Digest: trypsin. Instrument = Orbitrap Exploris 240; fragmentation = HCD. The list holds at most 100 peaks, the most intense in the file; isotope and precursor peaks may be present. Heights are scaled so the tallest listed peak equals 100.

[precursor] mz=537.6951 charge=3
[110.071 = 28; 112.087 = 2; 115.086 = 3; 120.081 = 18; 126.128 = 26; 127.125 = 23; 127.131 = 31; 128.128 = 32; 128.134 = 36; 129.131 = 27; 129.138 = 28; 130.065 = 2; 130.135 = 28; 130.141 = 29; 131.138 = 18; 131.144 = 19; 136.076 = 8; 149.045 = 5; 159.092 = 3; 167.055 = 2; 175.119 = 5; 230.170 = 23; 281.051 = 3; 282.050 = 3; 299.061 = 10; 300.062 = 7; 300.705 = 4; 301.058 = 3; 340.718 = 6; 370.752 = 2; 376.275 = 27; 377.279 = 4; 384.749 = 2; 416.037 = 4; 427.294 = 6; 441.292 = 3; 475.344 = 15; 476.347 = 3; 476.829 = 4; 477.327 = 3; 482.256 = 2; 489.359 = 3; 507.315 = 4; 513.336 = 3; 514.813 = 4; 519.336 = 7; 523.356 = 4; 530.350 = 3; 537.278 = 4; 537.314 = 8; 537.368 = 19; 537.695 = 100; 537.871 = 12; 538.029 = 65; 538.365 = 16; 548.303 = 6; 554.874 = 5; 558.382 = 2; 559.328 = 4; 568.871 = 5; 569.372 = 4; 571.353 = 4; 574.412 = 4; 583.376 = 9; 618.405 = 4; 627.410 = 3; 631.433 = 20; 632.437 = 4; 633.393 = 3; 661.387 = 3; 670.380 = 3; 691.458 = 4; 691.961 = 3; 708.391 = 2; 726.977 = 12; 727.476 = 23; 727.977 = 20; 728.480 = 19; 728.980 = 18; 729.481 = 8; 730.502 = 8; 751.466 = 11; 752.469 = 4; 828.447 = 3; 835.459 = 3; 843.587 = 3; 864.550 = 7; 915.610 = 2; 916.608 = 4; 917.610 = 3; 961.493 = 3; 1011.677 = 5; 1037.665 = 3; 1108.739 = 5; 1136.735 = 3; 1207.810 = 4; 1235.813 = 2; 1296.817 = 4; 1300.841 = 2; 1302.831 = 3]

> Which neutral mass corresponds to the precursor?
Take the m/z, subtract 1.00728, multiply what remains by 3, and you get 1610.063 Da.

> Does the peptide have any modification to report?
Yes, this peptide has a TMT 6/10/11-plex tag on the N-terminus and a TMT 6/10/11-plex tag on K11.

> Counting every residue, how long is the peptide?
It contains 11 residues.

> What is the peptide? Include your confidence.
[TMT6plex]-TLRPALVGVVK[TMT6plex]
Assignment confidence: 99%
Next best: none found

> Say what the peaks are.
112.087 -> R-NH3 immonium, 126.128 -> reporter, 127.125 -> reporter, 127.131 -> reporter, 128.128 -> reporter, 128.134 -> reporter, 129.131 -> reporter, 129.138 -> reporter, 130.135 -> reporter, 130.141 -> reporter, 131.138 -> reporter, 131.144 -> reporter, 230.170 -> intact tag, 300.705 -> b3^2, 340.718 -> b4-NH3^2, 376.275 -> y1, 377.279 -> y1 M+1, 384.749 -> b5^2, 441.292 -> b6^2, 475.344 -> y2, 476.347 -> y2 M+1, 519.336 -> b8^2, 537.695 -> p^3, 538.029 -> p^3 M+1, 538.365 -> p^3 M+2, 568.871 -> b9^2, 569.372 -> b9^2 M+1, 574.412 -> y3, 583.376 -> b3-NH3, 618.405 -> b10^2, 631.433 -> y4, 632.437 -> y4 M+1, 730.502 -> y5, 751.466 -> b5-NH3, 752.469 -> b5-NH3 M+1, 843.587 -> y6, 864.550 -> b6-NH3, 1011.677 -> y8, 1037.665 -> b8, 1108.739 -> a9, 1136.735 -> b9, 1207.810 -> a10, 1235.813 -> b10

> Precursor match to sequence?
The mass error is -0.9 ppm, as the calculated m/z is 537.6956.

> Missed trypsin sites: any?
No missed sites.

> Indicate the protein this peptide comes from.
GrpE protein homolog 1, mitochondrial (Grpel1, Q99LP6), residues 205 to 215.

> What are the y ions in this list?
y1, y2, y3, y4, y5, y6 and y8.